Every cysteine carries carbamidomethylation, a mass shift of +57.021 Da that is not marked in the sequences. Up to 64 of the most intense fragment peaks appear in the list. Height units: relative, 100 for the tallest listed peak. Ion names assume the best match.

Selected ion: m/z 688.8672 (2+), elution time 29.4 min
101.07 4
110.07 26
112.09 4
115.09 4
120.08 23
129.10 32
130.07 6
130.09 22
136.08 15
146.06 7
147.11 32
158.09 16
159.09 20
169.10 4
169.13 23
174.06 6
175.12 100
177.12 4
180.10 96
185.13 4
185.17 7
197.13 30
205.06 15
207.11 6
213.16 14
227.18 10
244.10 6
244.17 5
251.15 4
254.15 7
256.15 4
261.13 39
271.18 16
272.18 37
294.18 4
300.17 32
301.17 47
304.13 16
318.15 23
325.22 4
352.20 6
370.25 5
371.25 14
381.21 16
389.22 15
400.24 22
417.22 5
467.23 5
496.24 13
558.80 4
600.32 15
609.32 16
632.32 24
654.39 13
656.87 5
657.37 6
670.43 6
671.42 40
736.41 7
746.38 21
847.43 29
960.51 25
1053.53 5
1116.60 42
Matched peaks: 1116.60 [y10]; 261.13 [b2]; 147.11 [y1]; 129.10 [y1-H2O]; 197.13 [b2-CH4SO]; 847.43 [y7]; 110.07 [imm. H]; 960.51 [y8]; 632.32 [y11^2]; 120.08 [imm. F]; 318.15 [b3]; 130.09 [y1-NH3]; 746.38 [y6]; 304.13 [int(M(+15.99)GV)]; 381.21 [y3]; 609.32 [y5]; 389.22 [a4]; 600.32 [y11-CH4SO^2]; 496.24 [y4]; 254.15 [b3-CH4SO]; 352.20 [int(LTH)]; 657.37 [precursor-CH4SO^2 isotope]; 656.87 [precursor-CH4SO^2]; 417.22 [b4]; 467.23 [int(THLD)]; 294.18 [y2]; 558.80 [y10^2]
Peptide: IM(+15.99)GVLTHLDSFK
How sure: near certain
Error: +2.1 ppm
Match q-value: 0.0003
Source protein: Ribosome biogenesis protein BMS1 homolog (BMS1, Q14692)

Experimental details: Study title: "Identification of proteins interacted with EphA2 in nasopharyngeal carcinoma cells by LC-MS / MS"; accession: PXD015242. Material from Homo sapiens was analysed. The digest was prepared with trypsin. Mass spectrometer Q Exactive, fragmentation HCD.